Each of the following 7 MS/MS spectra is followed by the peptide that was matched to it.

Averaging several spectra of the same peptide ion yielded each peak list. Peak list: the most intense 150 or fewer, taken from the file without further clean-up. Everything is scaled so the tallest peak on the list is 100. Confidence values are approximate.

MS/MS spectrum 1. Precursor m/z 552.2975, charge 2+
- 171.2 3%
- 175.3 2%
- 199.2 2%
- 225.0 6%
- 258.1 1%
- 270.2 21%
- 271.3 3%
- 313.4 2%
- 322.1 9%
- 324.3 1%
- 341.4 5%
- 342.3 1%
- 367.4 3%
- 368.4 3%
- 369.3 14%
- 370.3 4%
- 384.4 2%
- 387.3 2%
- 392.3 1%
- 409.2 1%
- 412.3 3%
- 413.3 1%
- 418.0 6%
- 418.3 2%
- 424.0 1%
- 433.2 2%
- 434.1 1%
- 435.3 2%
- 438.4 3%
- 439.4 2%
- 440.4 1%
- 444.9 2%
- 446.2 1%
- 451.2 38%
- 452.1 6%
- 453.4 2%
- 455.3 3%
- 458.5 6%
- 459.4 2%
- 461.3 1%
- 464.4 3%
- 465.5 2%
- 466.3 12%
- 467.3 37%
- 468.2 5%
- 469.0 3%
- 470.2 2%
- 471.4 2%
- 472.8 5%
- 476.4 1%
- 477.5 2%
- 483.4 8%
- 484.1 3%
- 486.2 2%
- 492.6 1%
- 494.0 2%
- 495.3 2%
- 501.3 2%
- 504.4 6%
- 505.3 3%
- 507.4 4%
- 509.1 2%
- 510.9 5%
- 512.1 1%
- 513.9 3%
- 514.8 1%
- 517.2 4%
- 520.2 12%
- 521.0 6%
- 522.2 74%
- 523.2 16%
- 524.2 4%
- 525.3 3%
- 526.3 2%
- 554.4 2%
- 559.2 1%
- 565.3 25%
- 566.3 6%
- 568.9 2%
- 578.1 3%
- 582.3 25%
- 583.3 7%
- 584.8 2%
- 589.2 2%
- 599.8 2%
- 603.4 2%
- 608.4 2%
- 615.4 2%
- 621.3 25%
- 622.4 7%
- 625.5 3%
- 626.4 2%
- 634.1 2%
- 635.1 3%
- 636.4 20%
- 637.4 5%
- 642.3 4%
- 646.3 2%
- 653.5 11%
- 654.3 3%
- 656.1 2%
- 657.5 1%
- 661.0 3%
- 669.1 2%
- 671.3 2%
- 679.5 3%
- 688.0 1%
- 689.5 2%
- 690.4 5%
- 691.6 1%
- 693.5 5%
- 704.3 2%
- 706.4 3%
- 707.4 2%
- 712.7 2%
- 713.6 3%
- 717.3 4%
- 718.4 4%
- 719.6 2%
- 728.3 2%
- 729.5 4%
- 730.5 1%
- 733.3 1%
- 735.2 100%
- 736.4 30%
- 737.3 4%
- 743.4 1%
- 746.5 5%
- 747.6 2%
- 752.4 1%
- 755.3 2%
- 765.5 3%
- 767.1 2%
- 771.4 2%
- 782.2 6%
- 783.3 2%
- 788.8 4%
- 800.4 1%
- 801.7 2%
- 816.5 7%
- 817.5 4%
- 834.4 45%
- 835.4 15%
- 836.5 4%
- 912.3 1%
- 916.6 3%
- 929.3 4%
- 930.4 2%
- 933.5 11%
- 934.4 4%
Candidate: GIVVNVAEM(+15.99)R, probability 99%
Assignments: 171.2 b(2), 270.2 b(3), 322.1 y(2), 369.3 b(4), 370.3 b(4) isotope, 451.2 y(3), 452.1 y(3) isotope, 466.3 b(5)-NH3, 467.3 y(8) 2+, 522.2 y(4), 523.2 y(4) isotope, 565.3 b(6)-NH3, 566.3 b(6)-NH3 isotope, 582.3 b(6), 583.3 b(6) isotope, 621.3 y(5), 622.4 y(5) isotope, 636.4 b(7)-NH3, 637.4 b(7)-NH3 isotope, 653.5 b(7), 717.3 y(6)-H2O, 735.2 y(6), 834.4 y(7), 835.4 y(7) isotope, 933.5 y(8), 934.4 y(8) isotope

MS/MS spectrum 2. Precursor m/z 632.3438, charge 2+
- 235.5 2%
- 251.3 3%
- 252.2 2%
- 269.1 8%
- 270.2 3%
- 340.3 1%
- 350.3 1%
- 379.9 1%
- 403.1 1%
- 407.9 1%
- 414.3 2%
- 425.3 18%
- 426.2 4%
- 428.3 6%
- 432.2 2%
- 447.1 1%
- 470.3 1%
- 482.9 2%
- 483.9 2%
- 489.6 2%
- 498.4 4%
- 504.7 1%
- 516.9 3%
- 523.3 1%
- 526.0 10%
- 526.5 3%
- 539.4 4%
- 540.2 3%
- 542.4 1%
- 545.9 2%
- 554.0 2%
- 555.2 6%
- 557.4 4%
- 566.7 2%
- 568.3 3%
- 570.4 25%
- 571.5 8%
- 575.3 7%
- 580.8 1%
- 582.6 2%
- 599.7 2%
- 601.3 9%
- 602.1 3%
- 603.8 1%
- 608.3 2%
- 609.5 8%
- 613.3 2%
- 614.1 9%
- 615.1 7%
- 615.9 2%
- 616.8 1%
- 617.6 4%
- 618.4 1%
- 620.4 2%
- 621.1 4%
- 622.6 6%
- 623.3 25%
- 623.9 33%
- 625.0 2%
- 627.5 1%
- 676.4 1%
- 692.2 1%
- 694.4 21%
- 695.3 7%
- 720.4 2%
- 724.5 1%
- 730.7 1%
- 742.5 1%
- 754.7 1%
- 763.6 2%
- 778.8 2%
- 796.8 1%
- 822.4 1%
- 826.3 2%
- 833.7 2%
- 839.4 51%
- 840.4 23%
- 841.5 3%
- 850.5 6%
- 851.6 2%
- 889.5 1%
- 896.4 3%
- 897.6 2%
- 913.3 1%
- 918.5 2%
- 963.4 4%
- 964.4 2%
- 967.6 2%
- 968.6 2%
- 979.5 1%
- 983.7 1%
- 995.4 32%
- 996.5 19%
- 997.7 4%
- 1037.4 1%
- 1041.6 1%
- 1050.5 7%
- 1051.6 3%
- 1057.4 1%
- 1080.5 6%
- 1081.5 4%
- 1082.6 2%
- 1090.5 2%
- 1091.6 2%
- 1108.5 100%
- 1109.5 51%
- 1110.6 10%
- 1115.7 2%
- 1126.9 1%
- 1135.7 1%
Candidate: GGVSLRPGDGVIH, probability 99%
Assignments: 269.1 y(2), 414.3 b(5), 425.3 y(4), 426.2 y(4) isotope, 526.0 y(10) 2+, 570.4 b(6), 571.5 b(6) isotope, 575.3 y(11) 2+, 623.3 precursor-H2O 2+, 694.4 y(7), 695.3 y(7) isotope, 839.4 b(9), 840.4 b(9) isotope, 850.5 y(8), 851.6 y(8) isotope, 896.4 b(10), 897.6 b(10) isotope, 963.4 y(9), 964.4 y(9) isotope, 995.4 b(11), 996.5 b(11) isotope, 1050.5 y(10), 1051.6 y(10) isotope, 1090.5 b(12)-H2O, 1108.5 b(12), 1109.5 b(12) isotope

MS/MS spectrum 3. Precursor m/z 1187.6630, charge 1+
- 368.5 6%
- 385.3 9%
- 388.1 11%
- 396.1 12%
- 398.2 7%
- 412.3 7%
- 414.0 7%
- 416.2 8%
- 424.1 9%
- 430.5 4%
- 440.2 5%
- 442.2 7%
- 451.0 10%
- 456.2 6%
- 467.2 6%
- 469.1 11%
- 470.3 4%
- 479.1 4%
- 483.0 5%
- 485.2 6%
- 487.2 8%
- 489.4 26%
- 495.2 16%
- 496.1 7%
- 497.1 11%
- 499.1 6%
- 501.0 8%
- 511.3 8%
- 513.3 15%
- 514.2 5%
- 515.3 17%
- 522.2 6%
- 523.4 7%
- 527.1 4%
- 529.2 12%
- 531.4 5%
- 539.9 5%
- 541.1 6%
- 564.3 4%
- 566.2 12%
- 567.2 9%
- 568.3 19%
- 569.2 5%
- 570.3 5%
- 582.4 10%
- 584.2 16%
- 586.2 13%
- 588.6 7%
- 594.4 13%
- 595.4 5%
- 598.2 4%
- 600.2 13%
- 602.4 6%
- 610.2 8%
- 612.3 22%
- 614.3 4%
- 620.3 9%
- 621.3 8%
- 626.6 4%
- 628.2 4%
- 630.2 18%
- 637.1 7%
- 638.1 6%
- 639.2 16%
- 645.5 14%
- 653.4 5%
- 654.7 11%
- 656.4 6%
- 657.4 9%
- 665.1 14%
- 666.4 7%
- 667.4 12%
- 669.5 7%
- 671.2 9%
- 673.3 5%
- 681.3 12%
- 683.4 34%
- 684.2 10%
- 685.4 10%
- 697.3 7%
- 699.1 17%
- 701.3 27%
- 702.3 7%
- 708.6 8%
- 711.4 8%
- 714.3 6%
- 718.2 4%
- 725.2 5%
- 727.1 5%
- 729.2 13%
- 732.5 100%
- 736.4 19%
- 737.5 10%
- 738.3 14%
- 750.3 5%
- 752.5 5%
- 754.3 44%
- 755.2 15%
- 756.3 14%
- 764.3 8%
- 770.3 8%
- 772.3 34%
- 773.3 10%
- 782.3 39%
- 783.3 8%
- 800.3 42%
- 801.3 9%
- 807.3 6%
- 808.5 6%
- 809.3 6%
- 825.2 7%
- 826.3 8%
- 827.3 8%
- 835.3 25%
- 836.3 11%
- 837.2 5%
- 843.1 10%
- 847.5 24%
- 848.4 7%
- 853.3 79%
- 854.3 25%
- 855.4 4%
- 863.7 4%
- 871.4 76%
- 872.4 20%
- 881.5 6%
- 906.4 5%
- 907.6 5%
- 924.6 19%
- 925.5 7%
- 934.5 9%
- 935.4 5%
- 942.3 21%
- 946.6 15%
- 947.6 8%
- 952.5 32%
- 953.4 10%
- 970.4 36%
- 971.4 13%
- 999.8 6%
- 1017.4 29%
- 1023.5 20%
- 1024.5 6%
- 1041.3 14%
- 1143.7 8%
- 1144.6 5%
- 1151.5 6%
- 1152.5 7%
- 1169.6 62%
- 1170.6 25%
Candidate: AVAVDSGVTAVAK, probability 99%
Assignments: 515.3 a(6), 600.2 b(7), 681.3 b(8)-H2O, 732.5 y(8), 772.3 a(9), 782.3 b(9)-H2O, 783.3 b(9)-H2O isotope, 800.3 b(9), 801.3 b(9) isotope, 847.5 y(9), 848.4 y(9) isotope, 853.3 b(10)-H2O, 854.3 b(10)-H2O isotope, 871.4 b(10), 872.4 b(10) isotope, 946.6 y(10), 947.6 y(10) isotope, 952.5 b(11)-H2O, 953.4 b(11)-H2O isotope, 970.4 b(11), 971.4 b(11) isotope, 1017.4 y(11), 1023.5 b(12)-H2O, 1024.5 b(12)-H2O isotope, 1169.6 precursor-H2O

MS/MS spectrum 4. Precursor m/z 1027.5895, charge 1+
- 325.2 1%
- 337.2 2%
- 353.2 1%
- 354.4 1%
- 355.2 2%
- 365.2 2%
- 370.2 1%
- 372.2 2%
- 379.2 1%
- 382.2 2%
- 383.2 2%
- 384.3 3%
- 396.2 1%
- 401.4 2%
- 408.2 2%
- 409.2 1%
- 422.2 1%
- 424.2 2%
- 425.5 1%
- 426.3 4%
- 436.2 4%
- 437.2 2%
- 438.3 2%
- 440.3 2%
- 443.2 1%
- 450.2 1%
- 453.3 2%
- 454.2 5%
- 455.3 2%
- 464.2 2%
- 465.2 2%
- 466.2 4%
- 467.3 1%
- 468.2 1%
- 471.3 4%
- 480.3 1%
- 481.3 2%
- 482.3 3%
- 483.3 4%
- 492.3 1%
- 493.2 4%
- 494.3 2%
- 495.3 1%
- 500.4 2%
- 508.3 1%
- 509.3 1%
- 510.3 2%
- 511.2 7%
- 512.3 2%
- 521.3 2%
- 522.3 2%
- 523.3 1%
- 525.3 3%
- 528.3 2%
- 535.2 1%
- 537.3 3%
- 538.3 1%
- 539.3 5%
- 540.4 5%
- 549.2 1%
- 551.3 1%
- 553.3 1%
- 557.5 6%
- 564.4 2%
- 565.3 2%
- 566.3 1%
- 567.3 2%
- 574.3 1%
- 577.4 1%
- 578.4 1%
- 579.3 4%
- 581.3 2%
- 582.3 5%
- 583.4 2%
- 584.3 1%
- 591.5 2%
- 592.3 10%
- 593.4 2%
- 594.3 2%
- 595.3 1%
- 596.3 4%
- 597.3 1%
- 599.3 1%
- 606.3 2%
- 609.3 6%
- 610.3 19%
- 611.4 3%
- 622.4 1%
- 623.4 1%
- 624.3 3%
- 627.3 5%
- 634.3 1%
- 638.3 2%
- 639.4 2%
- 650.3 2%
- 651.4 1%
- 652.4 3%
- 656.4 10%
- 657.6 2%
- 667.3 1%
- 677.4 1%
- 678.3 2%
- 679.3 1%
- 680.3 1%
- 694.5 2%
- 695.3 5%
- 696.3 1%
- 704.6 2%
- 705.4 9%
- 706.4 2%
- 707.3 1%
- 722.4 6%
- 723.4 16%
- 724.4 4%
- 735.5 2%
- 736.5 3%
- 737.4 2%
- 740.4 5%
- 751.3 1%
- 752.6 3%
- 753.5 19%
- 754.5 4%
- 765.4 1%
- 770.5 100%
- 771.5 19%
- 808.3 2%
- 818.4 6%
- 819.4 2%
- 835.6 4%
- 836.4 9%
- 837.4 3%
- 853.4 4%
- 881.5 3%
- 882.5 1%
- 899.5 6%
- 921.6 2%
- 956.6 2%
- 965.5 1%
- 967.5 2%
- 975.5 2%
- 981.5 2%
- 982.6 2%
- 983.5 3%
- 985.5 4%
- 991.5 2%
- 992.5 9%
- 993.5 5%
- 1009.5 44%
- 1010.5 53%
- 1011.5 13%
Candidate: AGENVGVLLR, probability 99%
Assignments: 610.3 b(7)-NH3, 611.4 b(7)-NH3 isotope, 656.4 y(6), 657.6 y(6) isotope, 723.4 b(8)-NH3, 724.4 b(8)-NH3 isotope, 753.5 y(7)-NH3, 754.5 y(7)-NH3 isotope, 770.5 y(7), 771.5 y(7) isotope, 836.4 b(9)-NH3, 837.4 b(9)-NH3 isotope, 1009.5 precursor-H2O, 1010.5 precursor-NH3

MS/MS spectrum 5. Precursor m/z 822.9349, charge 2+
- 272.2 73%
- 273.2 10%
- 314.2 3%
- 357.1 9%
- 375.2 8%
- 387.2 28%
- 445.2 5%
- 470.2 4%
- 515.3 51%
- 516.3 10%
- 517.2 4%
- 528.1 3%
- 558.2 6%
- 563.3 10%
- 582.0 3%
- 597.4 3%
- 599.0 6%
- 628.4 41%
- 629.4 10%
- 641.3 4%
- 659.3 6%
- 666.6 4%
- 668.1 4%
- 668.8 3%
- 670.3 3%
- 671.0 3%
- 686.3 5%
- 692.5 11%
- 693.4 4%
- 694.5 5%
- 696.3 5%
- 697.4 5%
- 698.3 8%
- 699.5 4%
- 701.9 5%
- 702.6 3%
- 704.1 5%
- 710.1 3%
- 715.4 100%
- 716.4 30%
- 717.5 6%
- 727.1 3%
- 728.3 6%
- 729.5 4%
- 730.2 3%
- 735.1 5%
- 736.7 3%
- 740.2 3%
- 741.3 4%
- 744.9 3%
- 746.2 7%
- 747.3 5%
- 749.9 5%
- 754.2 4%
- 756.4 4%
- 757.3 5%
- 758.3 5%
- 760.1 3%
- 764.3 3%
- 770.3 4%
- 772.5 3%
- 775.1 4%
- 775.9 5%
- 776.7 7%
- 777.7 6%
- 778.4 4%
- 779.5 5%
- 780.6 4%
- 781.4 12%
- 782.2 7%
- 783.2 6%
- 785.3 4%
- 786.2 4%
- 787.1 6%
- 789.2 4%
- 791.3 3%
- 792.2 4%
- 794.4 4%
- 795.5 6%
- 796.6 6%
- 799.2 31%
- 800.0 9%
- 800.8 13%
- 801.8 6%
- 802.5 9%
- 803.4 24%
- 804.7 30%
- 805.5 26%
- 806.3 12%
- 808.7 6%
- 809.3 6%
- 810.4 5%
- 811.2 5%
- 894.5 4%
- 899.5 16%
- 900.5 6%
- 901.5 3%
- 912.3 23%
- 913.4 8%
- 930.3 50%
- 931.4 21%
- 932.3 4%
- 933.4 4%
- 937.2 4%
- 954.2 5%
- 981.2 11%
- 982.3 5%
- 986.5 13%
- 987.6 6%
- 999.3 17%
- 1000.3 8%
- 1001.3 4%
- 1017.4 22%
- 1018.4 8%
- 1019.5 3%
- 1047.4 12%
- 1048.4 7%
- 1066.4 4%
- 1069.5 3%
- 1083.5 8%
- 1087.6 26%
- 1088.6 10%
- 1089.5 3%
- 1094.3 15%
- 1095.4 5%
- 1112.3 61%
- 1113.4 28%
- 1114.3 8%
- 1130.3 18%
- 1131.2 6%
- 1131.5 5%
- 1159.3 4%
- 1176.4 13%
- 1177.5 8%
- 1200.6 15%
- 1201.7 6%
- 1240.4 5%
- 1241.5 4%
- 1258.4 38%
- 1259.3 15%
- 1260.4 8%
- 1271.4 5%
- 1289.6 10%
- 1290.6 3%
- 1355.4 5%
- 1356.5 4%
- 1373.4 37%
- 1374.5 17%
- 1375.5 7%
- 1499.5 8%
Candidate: EAMIITSALSIQDPR, probability 99%
Assignments: 272.2 y(2), 314.2 b(3)-H2O, 387.2 y(3), 445.2 b(4), 515.3 y(4), 516.3 y(4) isotope, 558.2 b(5), 628.4 y(5), 629.4 y(5) isotope, 641.3 b(6)-H2O, 659.3 b(6), 697.4 y(6)-H2O, 698.3 y(6)-NH3, 715.4 y(6), 716.4 y(6) isotope, 728.3 b(7)-H2O, 899.5 y(8), 900.5 y(8) isotope, 930.3 b(9), 931.4 b(9) isotope, 986.5 y(9), 987.6 y(9) isotope, 1017.4 b(10), 1018.4 b(10) isotope, 1087.6 y(10), 1088.6 y(10) isotope, 1200.6 y(11), 1201.7 y(11) isotope, 1258.4 b(12), 1259.3 b(12) isotope, 1373.4 b(13), 1374.5 b(13) isotope

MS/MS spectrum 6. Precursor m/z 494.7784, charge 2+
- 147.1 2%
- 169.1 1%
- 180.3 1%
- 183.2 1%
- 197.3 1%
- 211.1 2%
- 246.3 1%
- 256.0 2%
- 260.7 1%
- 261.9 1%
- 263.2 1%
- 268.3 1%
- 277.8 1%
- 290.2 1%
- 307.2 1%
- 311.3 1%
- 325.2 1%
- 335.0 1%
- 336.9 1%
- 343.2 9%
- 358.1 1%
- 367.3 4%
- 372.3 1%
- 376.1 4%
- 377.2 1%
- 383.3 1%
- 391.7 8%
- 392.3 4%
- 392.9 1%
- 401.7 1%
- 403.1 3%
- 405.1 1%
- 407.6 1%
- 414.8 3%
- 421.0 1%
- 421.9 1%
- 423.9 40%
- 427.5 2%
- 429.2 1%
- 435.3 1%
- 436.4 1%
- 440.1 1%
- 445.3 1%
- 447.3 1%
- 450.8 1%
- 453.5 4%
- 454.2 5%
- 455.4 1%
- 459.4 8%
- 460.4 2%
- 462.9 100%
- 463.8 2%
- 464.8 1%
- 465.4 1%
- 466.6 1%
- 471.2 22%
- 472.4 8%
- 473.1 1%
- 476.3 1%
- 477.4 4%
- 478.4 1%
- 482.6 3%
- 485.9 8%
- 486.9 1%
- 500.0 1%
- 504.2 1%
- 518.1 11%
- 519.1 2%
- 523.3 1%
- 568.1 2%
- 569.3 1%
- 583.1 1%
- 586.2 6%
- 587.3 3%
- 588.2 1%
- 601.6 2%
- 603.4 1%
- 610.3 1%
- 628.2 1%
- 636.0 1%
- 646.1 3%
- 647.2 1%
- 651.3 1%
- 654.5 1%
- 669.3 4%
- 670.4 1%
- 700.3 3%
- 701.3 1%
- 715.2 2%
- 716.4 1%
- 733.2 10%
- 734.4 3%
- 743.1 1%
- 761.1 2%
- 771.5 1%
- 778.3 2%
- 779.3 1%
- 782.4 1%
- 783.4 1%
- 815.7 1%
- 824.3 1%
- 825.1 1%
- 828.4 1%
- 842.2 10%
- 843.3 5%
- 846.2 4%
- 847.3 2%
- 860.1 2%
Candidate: AALM(+15.99)DKPVK, probability 99%
Assignments: 343.2 y(3), 367.3 y(6) 2+, 403.1 b(4), 423.9 y(7) 2+, 454.2 y(4)-NH3, 455.4 y(4)-NH3 isotope, 459.4 y(8) 2+, 471.2 y(4), 472.4 y(4) isotope, 485.9 precursor-H2O 2+, 518.1 b(5), 519.1 b(5) isotope, 586.2 y(5), 587.3 y(5) isotope, 646.1 b(6), 647.2 b(6) isotope, 733.2 y(6), 842.2 b(8), 843.3 b(8) isotope, 846.2 y(7), 847.3 y(7) isotope

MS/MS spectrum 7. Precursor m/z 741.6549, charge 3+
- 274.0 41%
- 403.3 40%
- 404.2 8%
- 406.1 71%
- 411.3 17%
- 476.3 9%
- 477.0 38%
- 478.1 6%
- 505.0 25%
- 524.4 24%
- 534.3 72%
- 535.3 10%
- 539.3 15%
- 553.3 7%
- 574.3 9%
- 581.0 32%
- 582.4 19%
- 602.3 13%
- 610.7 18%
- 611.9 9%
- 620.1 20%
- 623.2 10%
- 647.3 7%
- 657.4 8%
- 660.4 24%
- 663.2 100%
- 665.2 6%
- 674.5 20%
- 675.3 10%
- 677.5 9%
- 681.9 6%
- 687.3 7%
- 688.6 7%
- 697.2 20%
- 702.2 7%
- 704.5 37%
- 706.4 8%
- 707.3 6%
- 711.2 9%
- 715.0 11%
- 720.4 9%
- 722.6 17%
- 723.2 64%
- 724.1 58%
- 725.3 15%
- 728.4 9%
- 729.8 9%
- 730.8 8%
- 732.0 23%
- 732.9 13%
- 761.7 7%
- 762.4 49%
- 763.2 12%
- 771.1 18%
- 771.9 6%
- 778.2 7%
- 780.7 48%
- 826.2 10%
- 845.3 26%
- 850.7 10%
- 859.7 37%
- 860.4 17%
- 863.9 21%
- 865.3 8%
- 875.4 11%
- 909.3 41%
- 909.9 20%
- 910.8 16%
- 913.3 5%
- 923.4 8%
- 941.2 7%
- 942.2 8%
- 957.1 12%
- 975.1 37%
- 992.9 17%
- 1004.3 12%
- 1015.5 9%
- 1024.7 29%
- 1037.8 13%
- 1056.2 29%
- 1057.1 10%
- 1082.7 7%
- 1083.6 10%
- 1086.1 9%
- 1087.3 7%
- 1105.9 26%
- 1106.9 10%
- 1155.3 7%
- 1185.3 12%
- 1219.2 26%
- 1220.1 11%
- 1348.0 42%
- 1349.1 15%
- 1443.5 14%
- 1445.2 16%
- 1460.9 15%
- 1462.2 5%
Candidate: C(+39.99)DM(+15.99)VDDEELLELVEMEVR, probability 99%
Assignments: 274.0 y(2), 403.3 y(3), 404.2 y(3) isotope, 406.1 b(3), 505.0 b(4), 534.3 y(4), 535.3 y(4) isotope, 620.1 b(5), 663.2 y(5), 674.5 b(11) 2+, 762.4 y(6), 780.7 b(13) 2+, 845.3 b(14) 2+, 859.7 y(14) 2+, 875.4 y(7), 909.3 y(15) 2+, 975.1 b(16) 2+ or b(8)-H2O, 1004.3 y(8), 1024.7 b(17) 2+, 1219.2 b(10), 1220.1 b(10) isotope

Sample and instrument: The sample was prepared from Escherichia coli. The data were collected using CID fragmentation. Low-resolution MS/MS; allow 0.5 m/z on fragment masses.